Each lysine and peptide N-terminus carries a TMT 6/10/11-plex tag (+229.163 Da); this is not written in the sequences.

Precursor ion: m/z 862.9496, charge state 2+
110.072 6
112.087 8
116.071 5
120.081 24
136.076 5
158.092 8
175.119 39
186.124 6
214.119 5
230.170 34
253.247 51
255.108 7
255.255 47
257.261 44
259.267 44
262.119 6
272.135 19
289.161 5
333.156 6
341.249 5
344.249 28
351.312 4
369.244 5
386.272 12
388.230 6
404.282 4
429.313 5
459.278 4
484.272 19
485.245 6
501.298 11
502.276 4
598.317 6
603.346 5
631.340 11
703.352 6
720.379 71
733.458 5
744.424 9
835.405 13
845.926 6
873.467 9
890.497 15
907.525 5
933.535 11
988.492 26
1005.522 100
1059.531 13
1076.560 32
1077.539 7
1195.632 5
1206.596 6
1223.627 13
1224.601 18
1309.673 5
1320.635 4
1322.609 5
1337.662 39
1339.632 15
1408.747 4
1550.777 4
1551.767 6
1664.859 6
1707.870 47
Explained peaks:
mz,ion
112.087,Imm-R-NH3
120.081,Imm-F
158.092,y1-NH3
175.119,y1
186.124,internal NV-CO
214.119,internal NV
230.170,tag ion
262.119,internal FN
272.135,y2-NH3
289.161,y2
333.156,internal AFN
386.272,b1
388.230,y3
484.272,b2-NH3
485.245,y4-NH3
501.298,b2
502.276,y4
631.340,b3-NH3
703.352,y6-NH3
720.379,y6
744.424,b4-NH3
835.405,y7
873.467,b5-NH3
890.497,b5
988.492,b6-NH3
1005.522,b6
1059.531,b7-NH3
1076.560,b7
1077.539,y9
1195.632,a8
1206.596,b8-NH3
1223.627,b8
1224.601,y10
1309.673,a9
1320.635,b9-NH3
1322.609,y11-NH3
1337.662,b9
1339.632,y11
1550.777,b11
Top candidate: RDFLEDAFNVNR
Probability correct: 0.99
Alternative assignments: n/a
Elemental formula: C73[13C]4H118N21[15N]O23
Mass error: +0.1 ppm
Matched intensity: 64%
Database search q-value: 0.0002

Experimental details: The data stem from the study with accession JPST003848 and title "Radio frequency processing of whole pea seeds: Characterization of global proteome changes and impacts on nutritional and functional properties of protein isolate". Biological source: Lathyrus oleraceus subsp. oleraceus. Experimental condition: material: seed protein isolate. Proteins were digested with trypsin. Mass spectrometer used: Q Exactive.